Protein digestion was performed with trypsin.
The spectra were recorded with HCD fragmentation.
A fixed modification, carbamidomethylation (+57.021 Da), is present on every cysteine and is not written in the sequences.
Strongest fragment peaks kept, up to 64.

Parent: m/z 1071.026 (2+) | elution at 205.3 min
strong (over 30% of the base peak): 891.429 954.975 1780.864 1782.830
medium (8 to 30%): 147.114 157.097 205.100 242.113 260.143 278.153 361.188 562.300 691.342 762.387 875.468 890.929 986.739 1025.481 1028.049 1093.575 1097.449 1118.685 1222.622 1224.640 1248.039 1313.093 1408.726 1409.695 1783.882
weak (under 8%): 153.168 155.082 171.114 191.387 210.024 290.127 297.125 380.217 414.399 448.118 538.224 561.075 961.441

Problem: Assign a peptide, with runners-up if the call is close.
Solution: TMKPGSMSVEAFLAEANVMK
Chance of being right: 0.99
Not ruled out: n/a

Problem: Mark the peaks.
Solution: 147.114 [y1], 155.082 [int. PG], 205.100 [a2], 242.113 [int. PGS], 260.143 [y2-H2O], 278.153 [y2], 361.188 [b3], 562.300 [y5], 691.342 [y6], 762.387 [y7], 875.468 [y8], 890.929 [y17(2+)], 891.429 [y17(2+) 13C], 954.975 [y18(2+)], 1093.575 [y10], 1222.622 [y11], 1408.726 [y13], 1780.864 [y17]